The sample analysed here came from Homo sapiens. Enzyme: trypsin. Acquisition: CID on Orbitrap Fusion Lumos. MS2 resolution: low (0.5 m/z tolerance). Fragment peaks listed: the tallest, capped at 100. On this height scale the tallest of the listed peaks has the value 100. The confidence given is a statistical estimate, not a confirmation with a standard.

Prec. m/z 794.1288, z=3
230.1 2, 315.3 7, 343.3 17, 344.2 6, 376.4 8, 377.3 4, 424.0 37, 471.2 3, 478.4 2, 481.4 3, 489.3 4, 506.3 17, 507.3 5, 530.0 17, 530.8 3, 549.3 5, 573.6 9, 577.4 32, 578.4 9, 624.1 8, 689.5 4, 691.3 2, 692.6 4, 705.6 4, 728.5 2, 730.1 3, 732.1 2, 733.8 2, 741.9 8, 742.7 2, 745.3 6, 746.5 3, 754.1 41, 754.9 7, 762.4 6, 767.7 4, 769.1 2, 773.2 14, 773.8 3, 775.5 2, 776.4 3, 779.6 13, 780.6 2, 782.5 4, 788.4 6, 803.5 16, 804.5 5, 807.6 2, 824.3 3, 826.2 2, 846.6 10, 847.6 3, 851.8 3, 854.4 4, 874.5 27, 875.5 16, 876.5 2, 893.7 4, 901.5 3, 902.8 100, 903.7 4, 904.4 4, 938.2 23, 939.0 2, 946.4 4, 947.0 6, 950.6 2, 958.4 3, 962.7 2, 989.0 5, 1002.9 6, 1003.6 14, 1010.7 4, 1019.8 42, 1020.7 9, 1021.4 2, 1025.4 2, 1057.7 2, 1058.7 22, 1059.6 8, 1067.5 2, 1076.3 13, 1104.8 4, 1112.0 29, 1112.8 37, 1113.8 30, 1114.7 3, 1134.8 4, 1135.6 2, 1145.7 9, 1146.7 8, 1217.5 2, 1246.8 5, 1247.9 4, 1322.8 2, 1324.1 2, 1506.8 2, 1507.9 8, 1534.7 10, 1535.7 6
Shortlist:
#1 (+229.16)-IYAPEAPYTSPDK(+229.16)LK(+229.16) (0.99)
PTMs: a TMT 6/10/11-plex tag on the N-terminus, a TMT 6/10/11-plex tag on K13 and a TMT 6/10/11-plex tag on K15
Chemical formula: C103[13C]12H181N20[15N]3O30
Theoretical neutral mass: 2379.3658 Da
Protein: Sister chromatid cohesion protein PDS5 homolog B (PDS5B, Q9NTI5)
Location: 90-104
Organism: Homo sapiens
Order not fixed by the main ion series: P4-E5, P11-D12
Peak assignments: 376.4 = y1 | 489.3 = y2 | 846.6 = y3 | 424.0 = y3 2+ | 1058.7 = y5 | 530.0 = y5 2+ | 1145.7 = y6 | 573.6 = y6 2+ | 1246.8 = y7 | 624.1 = y7 2+ | 705.6 = y8 2+ | 1506.8 = y9 | 754.1 = y9 2+ | 902.8 = y12 2+ | 938.2 = y13 2+ | 1019.8 = y14 2+ | 343.3 = b1 | 506.3 = b2 | 577.4 = b3 | 803.5 = b5 | 874.5 = b6 | 1534.7 = b12 | 315.3 = a1 | 478.4 = a2 | 549.3 = a3 | 507.3 = b2 isotope | 578.4 = b3 isotope | 804.5 = b5 isotope | 847.6 = y3 isotope | 875.5 = b6 isotope | 1059.6 = y5 isotope | 1146.7 = y6 isotope | 1247.9 = y7 isotope | 1535.7 = b12 isotope